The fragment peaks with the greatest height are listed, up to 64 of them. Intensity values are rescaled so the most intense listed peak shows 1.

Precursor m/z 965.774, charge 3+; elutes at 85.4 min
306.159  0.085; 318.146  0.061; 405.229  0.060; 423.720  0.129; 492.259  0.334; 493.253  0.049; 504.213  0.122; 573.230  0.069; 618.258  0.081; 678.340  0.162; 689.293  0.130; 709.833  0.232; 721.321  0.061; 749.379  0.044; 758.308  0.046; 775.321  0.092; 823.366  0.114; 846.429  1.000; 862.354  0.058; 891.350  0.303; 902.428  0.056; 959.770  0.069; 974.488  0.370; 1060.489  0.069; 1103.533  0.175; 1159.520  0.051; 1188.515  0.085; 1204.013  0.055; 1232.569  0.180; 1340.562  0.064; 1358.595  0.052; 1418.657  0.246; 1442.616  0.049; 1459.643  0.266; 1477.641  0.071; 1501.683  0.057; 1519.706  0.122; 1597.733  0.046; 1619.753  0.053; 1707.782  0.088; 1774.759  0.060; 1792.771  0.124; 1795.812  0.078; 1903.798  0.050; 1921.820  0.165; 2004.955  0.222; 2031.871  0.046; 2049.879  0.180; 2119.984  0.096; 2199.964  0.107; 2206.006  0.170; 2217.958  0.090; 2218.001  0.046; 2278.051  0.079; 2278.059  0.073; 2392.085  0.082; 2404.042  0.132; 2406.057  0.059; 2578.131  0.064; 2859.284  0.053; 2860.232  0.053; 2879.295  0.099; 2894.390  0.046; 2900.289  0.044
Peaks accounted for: y2 +MR = 306.159 | y3 +V = 405.229 | y4 +S = 492.259 | y5 +W = 678.340 | y6 +A = 749.379 | y7 +P = 846.429 | y7²⁺ = 423.720 | y8 +Q = 974.488 | y9 +E = 1103.533 | y10 +E = 1232.569 | y11 +W = 1418.657 | y11²⁺ = 709.833 | y12 +T = 1519.706 | y14 +ST = 1707.782 | y17 +PLS = 2004.955 | y18 +D = 2119.984 | y18²⁺ = 1060.489 | y20 +AS = 2278.051 | y21 +N = 2392.085 | y23 +N(+0.98)A = 2578.131 | b3 +SMV = 318.146 | b5 +N(+0.98)A = 504.213 | b6 +N = 618.258 | b7 +A = 689.293 | b9 +SD = 891.350 | b12 +PLS = 1188.515 | b15 +STT = 1477.641 | b17 +WE = 1792.771 | b18 +E = 1921.820 | b19 +Q = 2049.879 | b21 +PA = 2217.958 | b22 +W = 2404.042 | y12-H2O = 1501.683 | b8-H2O = 758.308 | b14-H2O = 1358.595 | b15-H2O = 1459.643 | b17-H2O = 1774.759 | b18-H2O = 1903.798 | b19-H2O = 2031.871 | b21-H2O = 2199.964 | precursor-H2O³⁺ = 959.770 | int(WEEQ) = 573.230
Candidates, best first:
* SMVN(+0.98)ANASDPLSSTTWEEQPAWSVMR - 90%
Modified residues: deamidation on N4
Molecular formula: C123H187N33O44S2
Matched intensity: 81%
Cleavages seen: 18 of 25
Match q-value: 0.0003
Precursor neutral mass: 2894.300 Da

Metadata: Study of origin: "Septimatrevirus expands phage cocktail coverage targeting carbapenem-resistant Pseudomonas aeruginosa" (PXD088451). Digestion: trypsin. What were the spectra measured on? timsTOF HT.